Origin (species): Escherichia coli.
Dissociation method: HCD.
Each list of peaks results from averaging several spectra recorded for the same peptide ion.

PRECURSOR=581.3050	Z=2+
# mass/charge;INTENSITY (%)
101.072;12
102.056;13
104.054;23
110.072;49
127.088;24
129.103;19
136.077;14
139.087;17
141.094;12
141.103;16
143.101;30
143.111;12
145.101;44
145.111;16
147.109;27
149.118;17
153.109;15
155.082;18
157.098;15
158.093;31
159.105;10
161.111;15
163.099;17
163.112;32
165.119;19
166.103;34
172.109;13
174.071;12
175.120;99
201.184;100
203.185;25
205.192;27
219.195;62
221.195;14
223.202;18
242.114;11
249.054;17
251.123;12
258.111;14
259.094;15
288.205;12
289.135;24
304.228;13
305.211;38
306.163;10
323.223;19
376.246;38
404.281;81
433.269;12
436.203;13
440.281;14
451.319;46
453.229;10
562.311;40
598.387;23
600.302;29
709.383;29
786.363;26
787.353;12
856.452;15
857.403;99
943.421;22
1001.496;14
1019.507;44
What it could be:
  (+304.21)-AGEFFMR [99%]
Modifications: an iTRAQ 8-plex tag on the N-terminus | Molecular formula: C46[13C]7H80N13[15N]O13S | Theoretical neutral mass: 1160.5955 Da | Matched intensity: 28% | Protein match: Outer membrane protein W (ompW, P0A915) | Taxon: Escherichia coli | Order not fixed by the main ion series: none
Marked peaks:
175.120 → y1
562.311 → b3
376.246 → b1
305.211 → intact tag
158.093 → y1-NH3
709.383 → b4
600.302 → y4
786.363 → y6
289.135 → y2-NH3
104.054 → M immonium
856.452 → b5
102.056 → E immonium
436.203 → y3-NH3
787.353 → y6 isotope
433.269 → b2
453.229 → y3
306.163 → y2